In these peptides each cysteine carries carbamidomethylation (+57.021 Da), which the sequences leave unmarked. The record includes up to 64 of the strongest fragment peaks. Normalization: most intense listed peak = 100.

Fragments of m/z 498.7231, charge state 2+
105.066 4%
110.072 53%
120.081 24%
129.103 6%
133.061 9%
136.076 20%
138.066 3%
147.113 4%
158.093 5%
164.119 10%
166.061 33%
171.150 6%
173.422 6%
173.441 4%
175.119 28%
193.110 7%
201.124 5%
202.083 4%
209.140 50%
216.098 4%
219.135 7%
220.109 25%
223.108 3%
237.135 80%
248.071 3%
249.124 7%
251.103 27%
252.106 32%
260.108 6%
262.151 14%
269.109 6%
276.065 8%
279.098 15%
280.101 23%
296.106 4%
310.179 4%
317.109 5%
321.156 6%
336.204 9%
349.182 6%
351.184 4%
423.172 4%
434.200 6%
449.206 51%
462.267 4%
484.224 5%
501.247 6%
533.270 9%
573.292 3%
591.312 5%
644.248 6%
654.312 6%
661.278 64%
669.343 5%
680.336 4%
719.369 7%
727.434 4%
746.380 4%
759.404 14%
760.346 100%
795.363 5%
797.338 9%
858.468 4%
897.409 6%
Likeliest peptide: SNDFVGDSR
Confidence: very likely
Close rivals: none found
Mods: none
Molecular formula: C40H61N13O17
Precursor error: +0.8 ppm
Intensity explained: 11%
Bonds covered: 6 of 8
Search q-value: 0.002
Termini: one end was not made by the enzyme
Interpreted peaks: 120.081 immonium F, 158.093 y1-NH3, 175.119 y1, 202.083 b2, 262.151 y2, 317.109 b3, 434.200 y4, 533.270 y5, 680.336 y6, 795.363 y7

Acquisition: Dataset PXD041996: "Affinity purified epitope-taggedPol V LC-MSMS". Origin (species): Arabidopsis thaliana. Sample details: strain: T87 cell line; material: cultured cells; genotype: stably expressing 3xFLAG-10xHis-NRPE1 and GFP; extract: anti-FLAG affinity purified Pol V complex; medium: JPL3 medium. Digestion enzyme: trypsin. Note that the data were acquired on Q Exactive with HCD fragmentation.